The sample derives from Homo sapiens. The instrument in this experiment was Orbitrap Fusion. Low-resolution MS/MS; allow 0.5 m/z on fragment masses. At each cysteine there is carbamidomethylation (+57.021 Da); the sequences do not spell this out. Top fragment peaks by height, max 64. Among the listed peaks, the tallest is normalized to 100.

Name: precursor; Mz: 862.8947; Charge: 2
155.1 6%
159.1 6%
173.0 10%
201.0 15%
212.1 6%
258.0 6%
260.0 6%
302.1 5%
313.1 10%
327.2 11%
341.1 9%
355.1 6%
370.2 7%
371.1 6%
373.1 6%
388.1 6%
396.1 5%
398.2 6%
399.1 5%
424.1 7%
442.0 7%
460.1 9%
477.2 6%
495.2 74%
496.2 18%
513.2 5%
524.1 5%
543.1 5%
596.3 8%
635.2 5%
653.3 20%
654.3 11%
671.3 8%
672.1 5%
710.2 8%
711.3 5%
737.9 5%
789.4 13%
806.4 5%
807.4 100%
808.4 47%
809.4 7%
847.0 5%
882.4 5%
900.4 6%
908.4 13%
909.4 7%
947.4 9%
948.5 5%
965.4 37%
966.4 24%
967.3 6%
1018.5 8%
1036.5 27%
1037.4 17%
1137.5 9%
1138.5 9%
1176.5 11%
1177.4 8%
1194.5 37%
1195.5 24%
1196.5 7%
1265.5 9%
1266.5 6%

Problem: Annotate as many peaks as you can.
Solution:
y_1+	155.1
y_3+	327.2
y_4+	398.2
y_5+	495.2
y_6+	596.3
y_7+	653.3
y_8+	710.2
y_9+	807.4
y_10+	908.4
y_11+	965.4
y_12+	1036.5
y_13+	1137.5
y_14+	1194.5
y_15+	1265.5
b_2+	201.0
b_3+	258.0
b_4+	373.1
b_5+	460.1
y_5-H2O+	477.2
y_7-H2O+	635.2
y_9-H2O+	789.4
y_11-H2O+	947.4
y_12-H2O+	1018.5
y_14-H2O+	1176.5
b_4-H2O+	355.1
b_5-H2O+	442.0
b_6-H2O+	513.2
b_8-H2O+	671.3
b_11-H2O+	900.4
a_2+	173.0
y_5+ 13C	496.2
y_7+ 13C	654.3
y_8+ 13C	711.3
y_9+ 13C	808.4
y_10+ 13C	909.4
y_11+ 13C	966.4
y_12+ 13C	1037.4
y_13+ 13C	1138.5
y_14+ 13C	1195.5
y_15+ 13C	1266.5

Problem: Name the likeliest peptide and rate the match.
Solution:
#1 AEGDSAGTAGTPGGTPAGDK(+8.01), probability 99%

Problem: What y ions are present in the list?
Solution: y1, y3, y4, y5, y6, y7, y8, y9, y10, y11, y12, y13, y14 and y15.

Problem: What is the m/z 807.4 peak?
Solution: The peak at m/z 807.4 is assigned to y_9+, which represents the last 9 residues (PGGTPAGDK), charge 1+.

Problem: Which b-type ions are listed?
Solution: b2, b3, b4 and b5.